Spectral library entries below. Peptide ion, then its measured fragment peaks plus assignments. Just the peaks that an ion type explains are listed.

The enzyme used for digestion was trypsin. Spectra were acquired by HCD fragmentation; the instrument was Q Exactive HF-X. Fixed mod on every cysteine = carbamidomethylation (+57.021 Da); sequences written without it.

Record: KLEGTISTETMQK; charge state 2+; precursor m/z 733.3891
(101.073 6.9) (imm(Q))
(101.109 8.0) (a1)
(104.055 8.1) (imm(M))
(129.104 100.0) (y1-H2O)
(130.088 6.6) (y1-NH3)
(147.115 22.0) (y1)
(215.142 4.0) (int. TI)
(224.179 4.8) (b2-H2O)
(225.163 5.1) (b2-NH3)
(242.190 12.9) (b2)
(257.165 8.9) (y2-H2O)
(258.148 14.5) (y2-NH3)
(260.111 3.7) (int. MQ)
(275.175 14.1) (y2)
(353.223 6.1) (b3-H2O)
(371.234 14.4) (b3)
(406.218 8.4) (y3)
(507.267 15.1) (y4)
(529.305 5.5) (b5)
(530.789 3.7) (b10^2+)
(624.385 3.8) (b6-H2O)
(636.309 5.4) (y5)
(642.391 9.5) (b6)
(724.386 22.9) (precursor-H2O^2+)
(724.882 33.1) (precursor-NH3^2+)
(737.360 7.5) (y6)
(824.392 27.1) (y7)
(937.482 13.3) (y8)
(959.518 9.1) (b9)
(1038.523 6.8) (y9)
(1042.552 4.1) (b10-H2O)
(1060.560 9.5) (b10)
(1095.550 25.4) (y10)
(1173.606 4.7) (b11-H2O)
(1191.609 10.5) (b11)
(1206.586 5.8) (y11-H2O)
(1224.592 38.8) (y11)
(1319.662 7.3) (b12)
(1337.678 23.1) (y12)
Confidence: high, 99%

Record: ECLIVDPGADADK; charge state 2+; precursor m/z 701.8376
(102.056 5.8) (a1)
(129.104 9.9) (y1-H2O)
(147.115 9.1) (y1)
(262.143 5.7) (y2)
(272.073 24.4) (b2-H2O)
(290.084 37.4) (b2)
(312.159 13.7) (int. VDP)
(341.149 5.8) (int. DPGA)
(385.159 40.0) (b3-H2O)
(403.170 31.3) (b3)
(498.244 10.0) (b4-H2O)
(516.254 5.9) (b4)
(527.217 8.4) (int. PGADAD)
(673.324 100.0) (y7)
(788.353 25.8) (y8)
(887.422 36.0) (y9)
(1000.506 21.8) (y10)
(1113.597 11.0) (y11)
Confidence: high, 99%